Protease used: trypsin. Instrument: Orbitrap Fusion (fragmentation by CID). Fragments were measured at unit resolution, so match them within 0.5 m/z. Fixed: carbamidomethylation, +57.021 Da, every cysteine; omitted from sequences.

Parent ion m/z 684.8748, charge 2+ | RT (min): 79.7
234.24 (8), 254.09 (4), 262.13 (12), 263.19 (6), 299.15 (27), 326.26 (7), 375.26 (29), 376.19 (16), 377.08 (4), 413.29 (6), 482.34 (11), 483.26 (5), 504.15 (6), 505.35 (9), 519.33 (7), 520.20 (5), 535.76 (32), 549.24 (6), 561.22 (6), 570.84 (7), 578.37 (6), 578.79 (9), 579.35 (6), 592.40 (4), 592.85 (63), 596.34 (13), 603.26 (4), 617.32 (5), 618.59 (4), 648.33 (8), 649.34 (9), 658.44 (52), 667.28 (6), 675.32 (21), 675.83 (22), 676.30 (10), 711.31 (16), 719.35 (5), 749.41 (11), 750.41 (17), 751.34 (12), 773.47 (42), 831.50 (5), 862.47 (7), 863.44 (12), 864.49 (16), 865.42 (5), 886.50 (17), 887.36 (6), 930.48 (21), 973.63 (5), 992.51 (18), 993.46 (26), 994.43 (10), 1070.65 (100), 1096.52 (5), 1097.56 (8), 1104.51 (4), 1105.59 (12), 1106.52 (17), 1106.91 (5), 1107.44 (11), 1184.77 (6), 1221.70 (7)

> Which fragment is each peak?
1070.65 (y10), 592.85 (y11++), 658.44 (y6), 773.47 (y7), 535.76 (y10++), 375.26 (y3), 299.15 (b3), 675.83 (parent-H2O++), 886.50 (y8), 711.31 (b7), 596.34 (b6), 262.13 (y2), 649.34 (y12++), 579.35 (b6-NH3), 561.22 (y5), 578.37 (b6-H2O), 887.36 (y8 M+1), 1184.77 (y11), 483.26 (b5), 973.63 (y9)

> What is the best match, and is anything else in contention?
  ALNPSLDPSVLSR [99%]

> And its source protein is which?
HTH La-type RNA-binding domain-containing protein (AB1Y20_000339, A0AB34K7Y3), residues 77 to 89.

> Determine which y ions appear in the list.
y2, y3, y5, y6, y7, y8, y9, y10, y11 and y12.

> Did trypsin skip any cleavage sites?
None.